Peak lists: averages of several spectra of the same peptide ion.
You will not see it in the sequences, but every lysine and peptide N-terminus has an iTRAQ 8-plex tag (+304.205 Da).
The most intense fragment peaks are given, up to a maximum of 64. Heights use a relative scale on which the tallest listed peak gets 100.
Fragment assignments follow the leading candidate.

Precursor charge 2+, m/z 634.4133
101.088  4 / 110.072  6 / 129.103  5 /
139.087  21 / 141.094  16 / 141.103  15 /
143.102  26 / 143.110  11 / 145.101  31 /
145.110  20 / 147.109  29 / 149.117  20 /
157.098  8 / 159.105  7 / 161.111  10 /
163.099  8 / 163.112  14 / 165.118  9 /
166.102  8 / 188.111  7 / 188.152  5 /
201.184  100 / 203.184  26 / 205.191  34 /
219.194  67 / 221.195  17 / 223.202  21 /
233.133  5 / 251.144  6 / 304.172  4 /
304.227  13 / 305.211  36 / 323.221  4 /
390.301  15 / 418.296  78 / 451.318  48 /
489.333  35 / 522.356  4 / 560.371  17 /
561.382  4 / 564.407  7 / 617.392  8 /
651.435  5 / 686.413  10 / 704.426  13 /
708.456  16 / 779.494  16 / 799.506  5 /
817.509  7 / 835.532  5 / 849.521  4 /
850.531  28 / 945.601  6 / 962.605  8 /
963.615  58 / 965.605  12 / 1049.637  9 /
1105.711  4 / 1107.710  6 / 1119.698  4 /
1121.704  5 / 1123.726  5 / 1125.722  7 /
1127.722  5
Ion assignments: y1 +K at 451.318; y2 +L at 564.407; y3 +S at 651.435; y4 +G at 708.456; y5 +A at 779.494; y6 +A at 850.531; b1 +L at 418.296; b2 +A at 489.333; b3 +A at 560.371; b4 +G at 617.392; b5 +S at 704.426; b6 +L at 817.509; b5-H2O at 686.413; a1 at 390.301; intact tag at 305.211; b3 13C at 561.382
Best hit: LAAGSLK
Confidence in the match: 0.99
Modifications: only the fixed ones
Molecular formula: C43[13C]14H102N14[15N]2O15
Backbone bonds with an ion: 6 of 6
Protein: Alanine--tRNA ligase (alaS, P00957)
Protein positions: 537-543
Protein's organism: Escherichia coli
Residues the ladder does not order: none

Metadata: The biological material was derived from Escherichia coli. The technique used to fragment the peptides was HCD.